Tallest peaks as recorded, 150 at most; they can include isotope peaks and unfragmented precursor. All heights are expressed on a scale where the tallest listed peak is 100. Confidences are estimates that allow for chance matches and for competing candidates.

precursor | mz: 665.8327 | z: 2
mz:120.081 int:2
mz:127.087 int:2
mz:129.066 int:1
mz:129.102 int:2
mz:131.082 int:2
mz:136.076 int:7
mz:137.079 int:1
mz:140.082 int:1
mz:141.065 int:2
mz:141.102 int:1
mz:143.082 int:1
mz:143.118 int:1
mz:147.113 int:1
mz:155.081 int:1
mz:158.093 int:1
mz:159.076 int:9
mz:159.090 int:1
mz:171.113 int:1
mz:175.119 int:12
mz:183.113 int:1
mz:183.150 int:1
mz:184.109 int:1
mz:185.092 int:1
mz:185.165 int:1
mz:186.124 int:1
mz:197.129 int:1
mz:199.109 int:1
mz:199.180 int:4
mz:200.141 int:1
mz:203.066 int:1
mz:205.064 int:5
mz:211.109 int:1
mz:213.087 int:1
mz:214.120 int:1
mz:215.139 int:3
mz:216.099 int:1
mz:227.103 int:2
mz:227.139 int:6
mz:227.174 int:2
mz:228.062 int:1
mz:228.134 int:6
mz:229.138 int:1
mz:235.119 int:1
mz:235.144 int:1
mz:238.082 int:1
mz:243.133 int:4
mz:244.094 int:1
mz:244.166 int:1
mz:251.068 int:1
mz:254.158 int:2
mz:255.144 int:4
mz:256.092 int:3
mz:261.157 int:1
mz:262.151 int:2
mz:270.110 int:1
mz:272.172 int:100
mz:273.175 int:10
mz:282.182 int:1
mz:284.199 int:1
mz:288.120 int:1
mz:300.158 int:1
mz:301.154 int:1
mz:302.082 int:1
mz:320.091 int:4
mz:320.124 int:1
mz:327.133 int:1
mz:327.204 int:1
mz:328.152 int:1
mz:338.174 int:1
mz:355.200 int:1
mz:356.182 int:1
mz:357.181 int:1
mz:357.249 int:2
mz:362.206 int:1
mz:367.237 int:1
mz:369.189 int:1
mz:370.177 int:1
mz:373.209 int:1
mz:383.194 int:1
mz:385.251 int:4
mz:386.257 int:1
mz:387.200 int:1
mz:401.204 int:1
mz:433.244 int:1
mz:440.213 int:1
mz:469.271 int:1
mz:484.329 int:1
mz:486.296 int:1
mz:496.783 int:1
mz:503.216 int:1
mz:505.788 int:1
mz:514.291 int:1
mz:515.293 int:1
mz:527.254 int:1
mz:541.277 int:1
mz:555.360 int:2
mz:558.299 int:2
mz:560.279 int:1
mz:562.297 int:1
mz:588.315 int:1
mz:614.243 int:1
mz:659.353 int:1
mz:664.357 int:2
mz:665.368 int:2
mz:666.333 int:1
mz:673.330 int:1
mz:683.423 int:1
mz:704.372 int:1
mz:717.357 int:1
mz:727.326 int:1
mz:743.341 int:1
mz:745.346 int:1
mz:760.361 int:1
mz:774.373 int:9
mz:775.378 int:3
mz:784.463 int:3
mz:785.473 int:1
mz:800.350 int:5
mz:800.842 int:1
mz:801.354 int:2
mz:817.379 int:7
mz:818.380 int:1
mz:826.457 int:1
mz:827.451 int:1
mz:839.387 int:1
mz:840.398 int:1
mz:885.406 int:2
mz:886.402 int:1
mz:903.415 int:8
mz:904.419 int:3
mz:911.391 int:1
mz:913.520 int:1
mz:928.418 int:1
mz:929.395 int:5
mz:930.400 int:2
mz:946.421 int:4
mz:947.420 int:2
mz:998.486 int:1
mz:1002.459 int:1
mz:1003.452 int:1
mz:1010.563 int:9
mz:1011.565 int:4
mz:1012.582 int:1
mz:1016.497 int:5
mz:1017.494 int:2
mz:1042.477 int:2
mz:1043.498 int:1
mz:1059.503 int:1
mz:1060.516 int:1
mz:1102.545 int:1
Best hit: no peptide assigned
Observed mass: 1329.651 Da

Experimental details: The sample was digested using trypsin.